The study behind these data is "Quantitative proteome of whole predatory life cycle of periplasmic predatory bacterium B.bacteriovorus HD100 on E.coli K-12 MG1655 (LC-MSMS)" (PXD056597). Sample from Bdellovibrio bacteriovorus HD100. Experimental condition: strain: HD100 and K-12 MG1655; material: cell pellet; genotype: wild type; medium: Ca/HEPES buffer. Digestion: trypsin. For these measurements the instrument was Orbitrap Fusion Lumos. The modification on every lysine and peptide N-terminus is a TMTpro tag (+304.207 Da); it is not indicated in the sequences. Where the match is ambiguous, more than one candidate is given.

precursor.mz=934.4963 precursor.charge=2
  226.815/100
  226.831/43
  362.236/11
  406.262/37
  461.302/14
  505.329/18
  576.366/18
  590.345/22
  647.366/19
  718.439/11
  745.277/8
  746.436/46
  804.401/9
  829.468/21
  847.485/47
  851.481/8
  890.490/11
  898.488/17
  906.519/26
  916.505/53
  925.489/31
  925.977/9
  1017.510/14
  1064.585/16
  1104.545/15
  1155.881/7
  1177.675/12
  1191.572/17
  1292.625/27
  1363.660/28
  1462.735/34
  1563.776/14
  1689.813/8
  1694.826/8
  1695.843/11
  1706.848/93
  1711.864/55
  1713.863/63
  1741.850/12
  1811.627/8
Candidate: TVATSSGGVLMQQER (prob. 99%)
Modifications: only the fixed ones | Error: -0.7 ppm | Share of listed intensity explained: 34% | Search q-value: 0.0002 | Source protein: Uncharacterized protein (Bd3776, Q6MGY9) | Position in protein: 48-62 | Organism: Bdellovibrio bacteriovorus | Measured neutral mass: 1866.978 Da
Peak assignments:
  226.815/100 "?"
  226.831/43 "?"
  362.236/11 "?"
  406.262/37 "b1"
  461.302/14 "?"
  505.329/18 "b2"
  576.366/18 "b3"
  590.345/22 "?"
  647.366/19 "?"
  718.439/11 "?"
  745.277/8 "?"
  746.436/46 "b5-H2O"
  804.401/9 "y6"
  829.468/21 "?"
  847.485/47 "?"
  851.481/8 "b6"
  890.490/11 "b7-H2O"
  898.488/17 "?"
  906.519/26 "?"
  916.505/53 "?"
  925.489/31 "prec-H2O(2+)"
  925.977/9 "prec-NH3(2+)"
  1017.510/14 "y9"
  1064.585/16 "b9"
  1104.545/15 "y10"
  1155.881/7 "?"
  1177.675/12 "b10"
  1191.572/17 "y11"
  1292.625/27 "y12"
  1363.660/28 "y13"
  1462.735/34 "y14"
  1563.776/14 "?"
  1689.813/8 "?"
  1694.826/8 "?"
  1695.843/11 "?"
  1706.848/93 "?"
  1711.864/55 "?"
  1713.863/63 "?"
  1741.850/12 "?"
  1811.627/8 "?"